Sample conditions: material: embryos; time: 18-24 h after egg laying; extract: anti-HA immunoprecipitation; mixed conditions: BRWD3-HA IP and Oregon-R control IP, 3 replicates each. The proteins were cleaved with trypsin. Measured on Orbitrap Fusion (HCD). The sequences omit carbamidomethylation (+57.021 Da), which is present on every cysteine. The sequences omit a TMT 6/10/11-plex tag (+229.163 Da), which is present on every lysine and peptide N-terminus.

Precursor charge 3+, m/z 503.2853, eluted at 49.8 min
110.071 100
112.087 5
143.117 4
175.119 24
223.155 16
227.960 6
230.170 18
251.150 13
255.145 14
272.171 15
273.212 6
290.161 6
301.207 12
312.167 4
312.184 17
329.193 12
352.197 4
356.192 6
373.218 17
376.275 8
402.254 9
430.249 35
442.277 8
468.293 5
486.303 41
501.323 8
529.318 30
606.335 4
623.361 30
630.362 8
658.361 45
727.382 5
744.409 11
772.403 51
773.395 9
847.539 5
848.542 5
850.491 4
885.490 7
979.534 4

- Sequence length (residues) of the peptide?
  The peptide is 11 residues long.

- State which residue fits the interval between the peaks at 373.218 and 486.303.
  Peak-to-peak difference 113.085; matches leucine or isoleucine (L/I), residue mass 113.084.

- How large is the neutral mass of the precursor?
  1506.834 Da, found by subtracting 1.00728 from the m/z and multiplying the difference by 3.

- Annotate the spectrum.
  y1 +R: 175.119
y2 +P: 272.171
y3 +T: 373.218
y4 +I: 486.303
y5 +H: 623.361
y5++: 312.184
y7 +NI: 850.491
y8 +E: 979.534
b1 +A: 301.207
b2 +E: 430.249
b3 +V: 529.318
b4 +E: 658.361
b5 +N: 772.403
b6 +I: 885.490
y2-NH3: 255.145
y3-NH3: 356.192
y4-H2O: 468.293
y5-NH3: 606.335
a1: 273.212
a2: 402.254
a3: 501.323
a4: 630.362
a5: 744.409
IH-CO internal: 223.155
IH internal: 251.150
HIT internal: 352.197
Imm-H: 110.071
Imm-R-NH3: 112.087
cleaved tag: 230.170

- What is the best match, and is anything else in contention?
  AEVENIHITPR
Probability: 99%